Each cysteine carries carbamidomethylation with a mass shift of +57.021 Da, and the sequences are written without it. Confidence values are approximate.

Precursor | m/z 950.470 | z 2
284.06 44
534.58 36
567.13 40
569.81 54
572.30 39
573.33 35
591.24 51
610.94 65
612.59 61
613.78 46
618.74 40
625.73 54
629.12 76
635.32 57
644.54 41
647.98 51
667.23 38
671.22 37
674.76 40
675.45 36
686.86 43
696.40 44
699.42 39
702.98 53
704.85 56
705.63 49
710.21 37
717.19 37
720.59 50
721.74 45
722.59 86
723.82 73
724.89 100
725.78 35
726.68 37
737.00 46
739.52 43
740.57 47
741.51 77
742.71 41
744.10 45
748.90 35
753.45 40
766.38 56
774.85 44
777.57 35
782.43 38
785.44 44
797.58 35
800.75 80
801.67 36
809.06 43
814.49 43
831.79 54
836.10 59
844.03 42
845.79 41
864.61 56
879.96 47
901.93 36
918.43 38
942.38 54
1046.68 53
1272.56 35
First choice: SPVAEKQGGEDETPEAKK [probable, 90%]
Modified residues: none
Monoisotopic mass: 1898.9222 Da
Bonds covered: 6 of 17
Measured neutral mass: 1898.925 Da
Order not fixed by the main ion series: S1-V3, A4-K6, E10-T13, P14-K18
Fragment ions: 572.30 [y5]; 612.59 [b6]; 740.57 [b7]; 797.58 [b8]; 809.06 [y15^2]; 1046.68 [y9]

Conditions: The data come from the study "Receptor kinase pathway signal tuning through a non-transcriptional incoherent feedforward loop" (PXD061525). Taxonomy: Arabidopsis thaliana. Recorded for this sample: treatment: mock; material: seedlings; time: 2 h treatment; extract: anti-GFP immunoprecipitate, MAKR5 gel band 60-100 kDa. The enzyme used for digestion was trypsin. Spectrometer: Orbitrap Fusion. Expect fragment mass errors of up to 0.5 m/z.